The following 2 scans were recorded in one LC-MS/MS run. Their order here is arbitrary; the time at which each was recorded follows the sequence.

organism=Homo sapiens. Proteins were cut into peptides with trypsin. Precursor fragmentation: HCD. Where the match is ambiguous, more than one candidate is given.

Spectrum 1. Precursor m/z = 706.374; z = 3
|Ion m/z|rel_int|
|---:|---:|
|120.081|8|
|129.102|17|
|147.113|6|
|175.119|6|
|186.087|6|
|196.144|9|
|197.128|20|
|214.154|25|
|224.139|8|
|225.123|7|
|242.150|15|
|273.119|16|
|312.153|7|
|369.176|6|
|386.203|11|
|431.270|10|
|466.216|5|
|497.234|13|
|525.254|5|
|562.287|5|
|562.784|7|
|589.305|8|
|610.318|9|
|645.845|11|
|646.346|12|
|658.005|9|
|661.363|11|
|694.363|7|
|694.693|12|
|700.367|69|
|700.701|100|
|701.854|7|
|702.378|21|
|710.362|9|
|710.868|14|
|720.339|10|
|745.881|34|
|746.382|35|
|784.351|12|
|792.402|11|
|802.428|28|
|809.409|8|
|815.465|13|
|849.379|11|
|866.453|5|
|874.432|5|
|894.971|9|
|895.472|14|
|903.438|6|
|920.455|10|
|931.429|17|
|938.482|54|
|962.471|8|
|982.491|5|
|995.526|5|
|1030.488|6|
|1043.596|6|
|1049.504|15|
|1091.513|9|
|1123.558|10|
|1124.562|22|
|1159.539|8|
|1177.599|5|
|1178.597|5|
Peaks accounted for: 129.102 y1-H2O; 147.113 y1; 186.087 internal-GQ; 214.154 a2; 224.139 b2-H2O; 225.123 b2-NH3; 242.150 b2; 273.119 internal-SGQ; 312.153 b3-NH3; 369.176 b4-NH3; 386.203 b4; 431.270 y3; 497.234 b5-NH3; 525.254 y8^2; 589.305 y9^2; 610.318 b6-NH3; 645.845 y10^2; 646.346 y10^2+i; 661.363 y5; 700.367 p-H2O^3; 700.701 p-NH3^3; 701.854 y11-NH3^2; 710.362 y11^2; 710.868 y11^2+i; 745.881 y12^2; 746.382 y12^2+i; 792.402 y6; 802.428 y13^2; 809.409 b8-H2O; 866.453 y14^2; 894.971 y15^2; 895.472 y15^2+i; 903.438 y7-NH3; 920.455 y7; 938.482 y16^2; 1049.504 y8; 1177.599 y9; 1178.597 y9+i
Peptide: QLSGQLAELKEQMTEQRK
Reliability: 0.99
RT: 42.7 min

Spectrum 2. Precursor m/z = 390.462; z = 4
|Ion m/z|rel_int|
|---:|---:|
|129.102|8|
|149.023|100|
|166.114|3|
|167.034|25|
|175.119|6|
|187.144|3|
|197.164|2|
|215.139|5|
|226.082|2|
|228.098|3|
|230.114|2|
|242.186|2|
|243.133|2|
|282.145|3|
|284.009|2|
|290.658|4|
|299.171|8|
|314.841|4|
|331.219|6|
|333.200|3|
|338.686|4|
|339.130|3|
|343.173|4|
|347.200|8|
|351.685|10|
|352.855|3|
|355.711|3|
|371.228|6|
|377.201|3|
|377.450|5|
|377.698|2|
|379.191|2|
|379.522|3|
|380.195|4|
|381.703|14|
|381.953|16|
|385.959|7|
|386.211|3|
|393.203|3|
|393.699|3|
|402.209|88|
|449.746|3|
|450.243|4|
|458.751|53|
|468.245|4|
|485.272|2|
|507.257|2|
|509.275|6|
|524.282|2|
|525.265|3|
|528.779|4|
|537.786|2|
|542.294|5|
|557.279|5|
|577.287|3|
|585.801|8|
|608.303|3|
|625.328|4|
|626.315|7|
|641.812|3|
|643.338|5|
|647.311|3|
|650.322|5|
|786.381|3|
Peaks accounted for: 166.114 y2^2; 175.119 y1; 187.144 internal-TI-CO; 215.139 internal-TI; 230.114 internal-TQ; 242.186 b2; 243.133 internal-LE; 331.219 y2; 343.173 y5-NH3^2; 351.685 y5^2; 371.228 b3; 385.959 p-H2O^4; 386.211 p-H2O^4+i; 393.203 y6-H2O^2; 393.699 y6-NH3^2; 402.209 y6^2; 449.746 y7-H2O^2; 458.751 y7^2; 468.245 b4-NH3; 485.272 b4; 509.275 y8^2; 524.282 b5-H2O; 525.265 b5-NH3; 528.779 y9-H2O^2; 537.786 y9^2; 542.294 b5; 557.279 y4-NH3; 585.801 y10-H2O^2; 625.328 b6-H2O; 626.315 b6-NH3; 643.338 b6; 650.322 y11-H2O^2; 786.381 y6-NH3
Peptide: KLENGTITQNERR
Reliability: 0.99
RT: 26.8 min